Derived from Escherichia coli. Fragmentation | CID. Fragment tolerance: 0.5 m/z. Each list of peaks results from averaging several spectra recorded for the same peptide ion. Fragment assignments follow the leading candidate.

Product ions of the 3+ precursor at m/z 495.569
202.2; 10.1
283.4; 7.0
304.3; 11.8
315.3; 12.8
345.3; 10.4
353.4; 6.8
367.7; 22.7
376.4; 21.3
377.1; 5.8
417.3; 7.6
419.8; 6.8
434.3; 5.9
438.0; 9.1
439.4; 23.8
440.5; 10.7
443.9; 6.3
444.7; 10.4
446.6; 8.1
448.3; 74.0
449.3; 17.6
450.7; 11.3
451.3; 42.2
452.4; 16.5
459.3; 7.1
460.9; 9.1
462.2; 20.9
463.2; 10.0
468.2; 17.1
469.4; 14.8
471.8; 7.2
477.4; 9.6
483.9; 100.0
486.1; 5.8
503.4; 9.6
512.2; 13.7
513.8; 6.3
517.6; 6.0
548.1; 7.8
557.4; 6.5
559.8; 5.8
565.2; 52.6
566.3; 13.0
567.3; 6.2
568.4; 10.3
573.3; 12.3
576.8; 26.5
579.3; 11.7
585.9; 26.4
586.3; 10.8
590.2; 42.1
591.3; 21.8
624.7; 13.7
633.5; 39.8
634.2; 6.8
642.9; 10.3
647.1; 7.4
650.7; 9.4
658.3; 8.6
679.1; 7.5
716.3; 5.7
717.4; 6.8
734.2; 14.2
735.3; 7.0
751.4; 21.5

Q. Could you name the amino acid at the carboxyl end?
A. That is arginine (R).

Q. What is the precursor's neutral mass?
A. The calculation (m/z − 1.00728) × 3 returns 1483.685 Da.

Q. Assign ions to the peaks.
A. y(7)++ 448.3; y(4) 565.2; y(3) 451.3; b(5) 590.2; y(10)-H2O++ 633.5; y(9)++ 585.9; b(7)++ 367.7; y(5) 751.4; y(5)++ 376.4; b(4) 462.2; y(3) 13C 452.4; y(8)++ 512.2; y(4) 13C 566.3; b(3) or b(6)-H2O++ 315.3; b(5)-NH3 573.3; y(2) 304.3; b(2) 202.2; b(8)++ 460.9; y(6)++ 419.8; b(7)-H2O 716.3

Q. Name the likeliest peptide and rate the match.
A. SNLFQGSWNFER (99%)